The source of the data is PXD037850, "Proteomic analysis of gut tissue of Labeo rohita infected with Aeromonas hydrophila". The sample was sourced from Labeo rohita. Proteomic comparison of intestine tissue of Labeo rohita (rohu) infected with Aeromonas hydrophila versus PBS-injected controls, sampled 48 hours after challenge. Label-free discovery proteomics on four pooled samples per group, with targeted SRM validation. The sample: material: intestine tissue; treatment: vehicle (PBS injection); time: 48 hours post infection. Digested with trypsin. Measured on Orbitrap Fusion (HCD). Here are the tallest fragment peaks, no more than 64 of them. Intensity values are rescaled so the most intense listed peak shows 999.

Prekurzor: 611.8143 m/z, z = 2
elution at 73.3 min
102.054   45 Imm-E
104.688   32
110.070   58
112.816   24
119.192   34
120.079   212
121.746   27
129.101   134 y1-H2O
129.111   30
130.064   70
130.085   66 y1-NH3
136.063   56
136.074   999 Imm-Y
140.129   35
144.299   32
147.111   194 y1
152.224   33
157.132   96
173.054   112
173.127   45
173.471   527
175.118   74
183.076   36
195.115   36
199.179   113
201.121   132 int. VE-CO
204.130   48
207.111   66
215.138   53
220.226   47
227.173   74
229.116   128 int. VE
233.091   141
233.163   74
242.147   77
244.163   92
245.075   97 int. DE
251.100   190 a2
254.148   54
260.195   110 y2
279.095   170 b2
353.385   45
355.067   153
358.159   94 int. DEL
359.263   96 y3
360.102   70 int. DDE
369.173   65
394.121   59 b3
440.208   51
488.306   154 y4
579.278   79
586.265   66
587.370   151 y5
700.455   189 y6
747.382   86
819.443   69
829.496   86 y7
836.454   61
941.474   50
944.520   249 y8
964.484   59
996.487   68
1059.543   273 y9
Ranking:
#1 YDDELVEVLK (almost certain)
Modified residues: none; Chemical formula: C55H87N11O20; Calculated mass: 1221.6129 Da; Precursor mass error: +1.0 ppm; Bond coverage: 9 of 9; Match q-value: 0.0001; Measured neutral mass: 1221.614 Da; Stretches of unproven order: none